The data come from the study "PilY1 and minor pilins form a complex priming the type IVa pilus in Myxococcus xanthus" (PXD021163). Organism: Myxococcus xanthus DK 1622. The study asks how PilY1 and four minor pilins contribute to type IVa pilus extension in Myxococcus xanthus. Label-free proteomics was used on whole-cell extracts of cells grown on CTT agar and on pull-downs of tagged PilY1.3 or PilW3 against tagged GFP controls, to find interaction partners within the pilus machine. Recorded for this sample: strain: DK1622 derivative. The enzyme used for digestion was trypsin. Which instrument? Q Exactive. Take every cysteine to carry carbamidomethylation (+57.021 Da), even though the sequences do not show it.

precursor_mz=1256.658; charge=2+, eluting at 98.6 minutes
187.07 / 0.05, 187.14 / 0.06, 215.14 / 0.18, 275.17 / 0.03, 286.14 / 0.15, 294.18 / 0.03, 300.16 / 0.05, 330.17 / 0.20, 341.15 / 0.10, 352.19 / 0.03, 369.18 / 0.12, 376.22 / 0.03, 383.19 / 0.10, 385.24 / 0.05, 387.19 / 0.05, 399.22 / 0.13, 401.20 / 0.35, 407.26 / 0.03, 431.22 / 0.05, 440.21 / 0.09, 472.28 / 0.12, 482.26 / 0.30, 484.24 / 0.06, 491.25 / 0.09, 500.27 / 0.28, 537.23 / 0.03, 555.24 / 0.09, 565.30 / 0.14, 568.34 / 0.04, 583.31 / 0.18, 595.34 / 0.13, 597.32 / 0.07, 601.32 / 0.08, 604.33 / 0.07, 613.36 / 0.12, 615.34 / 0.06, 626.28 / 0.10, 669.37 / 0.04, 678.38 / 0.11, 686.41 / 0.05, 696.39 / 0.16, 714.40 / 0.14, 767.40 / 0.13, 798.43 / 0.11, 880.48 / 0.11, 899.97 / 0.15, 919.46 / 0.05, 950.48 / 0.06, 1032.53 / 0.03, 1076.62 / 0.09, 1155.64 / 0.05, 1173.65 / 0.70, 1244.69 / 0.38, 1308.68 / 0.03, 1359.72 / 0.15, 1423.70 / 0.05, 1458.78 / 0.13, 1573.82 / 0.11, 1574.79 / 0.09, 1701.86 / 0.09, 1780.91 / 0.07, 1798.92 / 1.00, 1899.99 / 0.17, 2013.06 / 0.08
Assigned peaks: 275.17 is y3 +AGK | 376.22 is y4 +T | 491.25 is y5 +D | 604.33 is y6 +L | 767.40 is y7 +Y | 880.48 is y8 +L | 1173.65 is y11 +PPV | 1244.69 is y12 +A | 1359.72 is y13 +D | 1458.78 is y14 +V | 1573.82 is y15 +D | 1701.86 is y17 +GA | 1798.92 is y18 +P | 899.97 is y18++ | 1899.99 is y19 +T | 950.48 is y19++ | 2013.06 is y20 +L | 215.14 is b2 +TL | 330.17 is b3 +D | 401.20 is b4 +A | 500.27 is b5 +V | 613.36 is b6 +L | 714.40 is b7 +T | 1155.64 is y11-H2O | 1780.91 is y18-H2O | 383.19 is b4-H2O | 482.26 is b5-H2O | 595.34 is b6-H2O | 696.39 is b7-H2O | 187.14 is a2 | 472.28 is a5 | 686.41 is a7 | 187.07 is internal-DA | 286.14 is internal-DAV | 294.18 is internal-PPV | 300.16 is internal-LDA | 341.15 is internal-PGAD | 385.24 is internal-AVLT | 399.22 is internal-LDAV | 407.26 is internal-PPVL | 440.21 is internal-PGADV | 555.24 is internal-PGADVD
Best candidate: TLDAVLTPGADVDAPPVLYLDTAGK
Estimated probability: 0.99
Modified residues: none
Molecular formula: C113H182N26O38
Calculated mass: 2511.3108 Da
Intensity explained: 80%
Bonds covered: 18 of 24
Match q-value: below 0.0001
From protein: DNA helicase (MXAN_5972, Q1CZR6)
Precursor neutral mass: 2511.301 Da
Order taken from the database: T1-L2, G9-A10, P15-V17, A23-K25